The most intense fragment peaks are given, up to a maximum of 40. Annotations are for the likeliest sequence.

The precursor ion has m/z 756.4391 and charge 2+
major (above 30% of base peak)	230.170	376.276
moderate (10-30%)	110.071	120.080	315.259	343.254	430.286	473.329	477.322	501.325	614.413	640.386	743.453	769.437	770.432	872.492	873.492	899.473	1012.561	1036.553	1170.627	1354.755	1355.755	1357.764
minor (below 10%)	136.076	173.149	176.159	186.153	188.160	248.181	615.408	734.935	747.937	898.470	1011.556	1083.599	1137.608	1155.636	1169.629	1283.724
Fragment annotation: y1 376.276 | y2 477.322 | y3 640.386 | y4 769.437 | y5 898.470 | y6 1011.556 | y8 1169.629 | b1 343.254 | b2 430.286 | b3 501.325 | b4 614.413 | b5 743.453 | b6 872.492 | a1 315.259 | a3 473.329 | precursor-17^2 747.937 | immonium Y 136.076 | intact tag 230.170
Leading candidate: [TMT6plex]-LSALEEYTK[TMT6plex] (confidence 0.99)
Molecular formula: C63[13C]8H116N12[15N]2O21 | Mass error: -0.8 ppm | Share of listed intensity explained: 56% | Cleavages seen: 8 of 8 | From protein: Apolipoprotein A-I (APOA1, P02647) | Location: 254-262 | Taxon: Homo sapiens | Observed mass: 1510.864 Da

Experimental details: The sample comes from Homo sapiens. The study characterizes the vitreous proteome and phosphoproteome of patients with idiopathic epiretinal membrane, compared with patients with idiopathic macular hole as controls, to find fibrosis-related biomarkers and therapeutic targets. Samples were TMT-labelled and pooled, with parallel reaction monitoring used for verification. Sample details: material: vitreous humor. Digested with trypsin. Precursors were fragmented using HCD; instrument: Orbitrap Exploris 480.